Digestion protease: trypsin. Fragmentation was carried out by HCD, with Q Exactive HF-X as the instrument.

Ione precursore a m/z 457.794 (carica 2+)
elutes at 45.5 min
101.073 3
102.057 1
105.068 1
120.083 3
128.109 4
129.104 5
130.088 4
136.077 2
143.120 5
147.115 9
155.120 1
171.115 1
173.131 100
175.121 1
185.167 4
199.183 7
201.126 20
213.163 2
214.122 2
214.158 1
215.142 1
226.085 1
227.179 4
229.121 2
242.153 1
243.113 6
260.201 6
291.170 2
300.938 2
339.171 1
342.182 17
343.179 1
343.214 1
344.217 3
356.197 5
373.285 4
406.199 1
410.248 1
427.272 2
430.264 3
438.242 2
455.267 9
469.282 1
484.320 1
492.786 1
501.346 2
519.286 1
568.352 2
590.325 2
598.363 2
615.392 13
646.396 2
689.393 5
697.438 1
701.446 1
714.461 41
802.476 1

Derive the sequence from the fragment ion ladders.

The precursor's neutral mass is 913.573 Da, given m/z 457.794 and charge 2+.

The y ions, taken from the C-terminus, build up from water plus a proton (19.018):
y1 147.115: +128.097 = K
y2 260.201: +113.086 = L/I
y3 373.285: +113.084 = L/I
y4 501.346: +128.061 = Q
y5 615.392: +114.046 = N
y6 714.461: +99.069 = V
Subtract the last y ion from the whole peptide (MH+): 200.12 = maybe L/I + S, or T + V; order not shown

These steps get as far as <gap 200.12>VNQLLK, leaving the gaps open. L = Leu or Ile.

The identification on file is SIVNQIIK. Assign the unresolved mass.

- SI: calculated 200.116, observed 200.12
The whole peptide comes to 913.560 Da, against 913.573 measured.

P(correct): 0.99
Peak labels:
101.073 → immonium Q
129.104 → y1-H2O
130.088 → y1-NH3
147.115 → y1
173.131 → a2
185.167 → IV-CO internal
199.183 → II-CO internal
201.126 → b2
213.163 → IV internal
214.122 → VN internal
214.158 → QI-CO internal
227.179 → II internal
242.153 → QI internal
243.113 → NQ internal
260.201 → y2
342.182 → VNQ internal
356.197 → NQI internal
373.285 → y3
455.267 → IVNQ internal
469.282 → NQII internal
484.320 → y4-NH3
501.346 → y4
598.363 → y5-NH3
615.392 → y5
697.438 → y6-NH3
714.461 → y6